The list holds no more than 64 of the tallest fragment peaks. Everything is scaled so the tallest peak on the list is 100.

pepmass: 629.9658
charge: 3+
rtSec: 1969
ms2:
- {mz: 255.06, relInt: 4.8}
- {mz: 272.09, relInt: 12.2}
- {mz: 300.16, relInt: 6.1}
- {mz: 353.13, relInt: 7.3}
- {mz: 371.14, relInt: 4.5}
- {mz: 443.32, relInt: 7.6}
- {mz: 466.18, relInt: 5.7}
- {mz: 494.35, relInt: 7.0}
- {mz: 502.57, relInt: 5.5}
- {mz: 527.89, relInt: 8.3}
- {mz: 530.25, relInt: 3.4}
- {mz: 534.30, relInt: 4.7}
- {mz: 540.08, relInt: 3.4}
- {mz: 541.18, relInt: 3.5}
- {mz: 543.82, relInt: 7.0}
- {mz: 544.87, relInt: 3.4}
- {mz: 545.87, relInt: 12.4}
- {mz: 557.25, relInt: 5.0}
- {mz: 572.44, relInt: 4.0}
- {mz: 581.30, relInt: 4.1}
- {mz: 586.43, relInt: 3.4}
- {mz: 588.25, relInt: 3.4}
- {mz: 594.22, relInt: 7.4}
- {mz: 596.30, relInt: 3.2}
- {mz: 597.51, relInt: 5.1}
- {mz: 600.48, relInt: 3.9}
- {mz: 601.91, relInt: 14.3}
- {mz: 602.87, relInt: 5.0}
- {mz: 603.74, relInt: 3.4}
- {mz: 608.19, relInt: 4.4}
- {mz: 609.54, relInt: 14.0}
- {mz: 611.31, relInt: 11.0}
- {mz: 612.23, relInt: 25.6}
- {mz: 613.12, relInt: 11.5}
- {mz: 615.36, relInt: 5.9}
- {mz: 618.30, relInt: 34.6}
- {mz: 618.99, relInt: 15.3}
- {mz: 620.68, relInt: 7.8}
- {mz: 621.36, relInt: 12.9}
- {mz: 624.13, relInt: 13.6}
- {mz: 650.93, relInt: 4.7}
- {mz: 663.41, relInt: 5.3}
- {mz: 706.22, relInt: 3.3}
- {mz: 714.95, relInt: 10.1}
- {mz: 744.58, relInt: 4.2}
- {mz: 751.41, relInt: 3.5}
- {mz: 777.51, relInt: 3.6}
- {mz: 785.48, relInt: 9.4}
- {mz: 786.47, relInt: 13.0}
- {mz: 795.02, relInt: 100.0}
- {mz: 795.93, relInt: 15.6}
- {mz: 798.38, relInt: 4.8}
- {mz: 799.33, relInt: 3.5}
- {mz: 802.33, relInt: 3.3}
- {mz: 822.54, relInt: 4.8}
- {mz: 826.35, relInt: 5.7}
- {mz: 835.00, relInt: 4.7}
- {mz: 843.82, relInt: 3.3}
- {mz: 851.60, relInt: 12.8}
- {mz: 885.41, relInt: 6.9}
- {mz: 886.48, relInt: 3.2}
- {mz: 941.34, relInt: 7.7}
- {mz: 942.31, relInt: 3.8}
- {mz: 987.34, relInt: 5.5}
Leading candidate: WIC(cam)QTIVSTNQYTHH
Assignment confidence: 99%
Next best: none in contention
PTMs: carbamidomethylation on C3
Calculated monoisotopic mass: 1886.8734 Da
Precursor mass error: +1.2 ppm
Bond coverage: 8 of 14
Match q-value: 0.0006
Precursor neutral mass: 1886.876 Da
Order not fixed by the main ion series: S8-Q11, Y12-H15
Ions assigned:
272.09  a2
300.16  b2
494.35  y8^2
543.82  y9^2
557.25  y4
588.25  b4
600.48  y10^2
624.13  precursor-H2O^3
650.93  y11^2
714.95  y12^2
785.48  b6-NH3
795.02  y13^2
802.33  b6
851.60  y14^2
987.34  y8

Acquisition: Conditions of this sample: run type: standard; material: synthetic tryptic peptide pool. Peptides were fragmented with CID and the spectra were recorded on Orbitrap Fusion ETD. Fragment tolerance: 0.5 m/z. Origin: chemical peptide synthesis.